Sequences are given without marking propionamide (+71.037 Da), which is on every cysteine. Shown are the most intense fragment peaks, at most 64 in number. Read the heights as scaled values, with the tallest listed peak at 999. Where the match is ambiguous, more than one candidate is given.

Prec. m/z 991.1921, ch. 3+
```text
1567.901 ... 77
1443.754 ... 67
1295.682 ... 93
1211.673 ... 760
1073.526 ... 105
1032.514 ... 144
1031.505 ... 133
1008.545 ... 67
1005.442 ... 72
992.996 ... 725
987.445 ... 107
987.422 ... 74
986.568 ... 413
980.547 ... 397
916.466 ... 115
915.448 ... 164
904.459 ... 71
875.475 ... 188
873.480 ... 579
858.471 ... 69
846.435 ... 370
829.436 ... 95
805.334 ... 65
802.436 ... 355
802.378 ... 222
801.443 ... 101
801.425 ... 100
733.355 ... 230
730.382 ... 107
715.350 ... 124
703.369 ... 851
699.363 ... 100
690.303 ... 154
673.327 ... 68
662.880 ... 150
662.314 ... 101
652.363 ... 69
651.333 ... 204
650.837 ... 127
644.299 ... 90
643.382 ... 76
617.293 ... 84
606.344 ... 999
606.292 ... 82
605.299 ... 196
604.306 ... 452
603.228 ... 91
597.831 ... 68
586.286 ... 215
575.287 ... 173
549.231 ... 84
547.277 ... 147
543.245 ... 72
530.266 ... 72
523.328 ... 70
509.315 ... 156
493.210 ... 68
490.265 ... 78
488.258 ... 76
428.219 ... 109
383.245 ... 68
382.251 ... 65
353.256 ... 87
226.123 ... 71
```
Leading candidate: LQDAFSALGQSCLLELPQIAVVGGQSAGK
Estimated confidence: very high
Modified residues: only the fixed ones
Monoisotopic mass: 2970.5485 Da
Error: +2.0 ppm
Matched intensity: 56%
Backbone bonds with an ion: 15 of 28
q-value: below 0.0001
Protein match: Dynamin-3 (DNM3, Q9UQ16)
Taxon: Homo sapiens
Precursor neutral mass: 2970.554 Da
Stretches of unproven order: L1-A4, G9-Q10, S11-E15, P17-Q18, Q25-K29
Annotated peaks:
| m/z | ion |
|---|---|
| 490.265 | y5 |
| 547.277 | y6 +G |
| 604.306 | y7 +G |
| 703.369 | y8 +V |
| 802.436 | y9 +V |
| 873.480 | y10 +A |
| 986.568 | y11 +I |
| 1211.673 | y13 +PQ |
| 606.344 | y13²⁺ |
| 662.880 | y14²⁺ +L |
| 428.219 | b4 |
| 575.287 | b5 +F |
| 662.314 | b6 +S |
| 733.355 | b7 +A |
| 846.435 | b8 +L |
| 1031.505 | b10 +GQ |
| 530.266 | y6-NH3 |
| 586.286 | y7-H2O |
| 597.831 | y13-NH3²⁺ |
| 644.299 | b6-H2O |
| 715.350 | b7-H2O |
| 1032.514 | b10 13C |

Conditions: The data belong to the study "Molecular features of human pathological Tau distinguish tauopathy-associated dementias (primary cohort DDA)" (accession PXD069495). The sample is from Homo sapiens. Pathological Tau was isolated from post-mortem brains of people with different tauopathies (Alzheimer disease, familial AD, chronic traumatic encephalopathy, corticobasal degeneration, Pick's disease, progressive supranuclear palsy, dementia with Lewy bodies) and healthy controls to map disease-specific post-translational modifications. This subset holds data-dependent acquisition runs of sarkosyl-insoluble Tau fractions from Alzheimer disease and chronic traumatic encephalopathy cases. Peptides were produced with trypsin as the protease. Measured on timsTOF Pro.